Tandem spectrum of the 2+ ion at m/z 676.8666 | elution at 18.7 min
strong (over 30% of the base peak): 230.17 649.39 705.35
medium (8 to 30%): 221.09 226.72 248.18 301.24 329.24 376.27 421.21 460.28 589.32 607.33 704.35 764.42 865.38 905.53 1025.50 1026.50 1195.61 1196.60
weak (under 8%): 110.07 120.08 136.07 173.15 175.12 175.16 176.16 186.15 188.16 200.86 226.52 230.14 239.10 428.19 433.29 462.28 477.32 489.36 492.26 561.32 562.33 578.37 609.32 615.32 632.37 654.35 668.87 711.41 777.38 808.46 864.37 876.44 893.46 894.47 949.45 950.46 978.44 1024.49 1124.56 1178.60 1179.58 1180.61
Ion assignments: y1 +K(+229.16) at 376.27 | y2 +L at 489.36 | y3 +C(+57.02) at 649.39 | y4 +N(+0.98) at 764.42 | y5 +E at 893.46 | y6 +M at 1024.49 | b1 +(+229.16)-V at 329.24 | b2 +M at 460.28 | b3 +E at 589.32 | b4 +N(+0.98) at 704.35 | b5 +C(+57.02) at 864.37 | y3-NH3 at 632.37 | a1 at 301.24 | a3 at 561.32 | tag ion at 230.17
Assignment: (+229.16)-VMEN(+0.98)C(+57.02)LK(+229.16) [99%]
Calculated monoisotopic mass: 1351.7245 Da | Matched intensity: 48% | Bond coverage: 6 of 6 | Protein: GDP-mannose 3,5-epimerase (At5g28840, Q93VR3) | Residues: 81-87 | Protein's organism: Arabidopsis thaliana | Precursor neutral mass: 1351.719 Da

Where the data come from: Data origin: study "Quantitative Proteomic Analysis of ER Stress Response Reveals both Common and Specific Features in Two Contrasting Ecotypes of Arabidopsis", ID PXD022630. Sample: Arabidopsis thaliana. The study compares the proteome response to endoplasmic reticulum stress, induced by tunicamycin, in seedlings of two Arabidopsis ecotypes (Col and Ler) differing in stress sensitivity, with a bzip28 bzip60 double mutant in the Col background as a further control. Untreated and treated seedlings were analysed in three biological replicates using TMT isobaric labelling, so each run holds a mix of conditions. Cleaved with trypsin. Instrument: Q Exactive; fragmentation: HCD.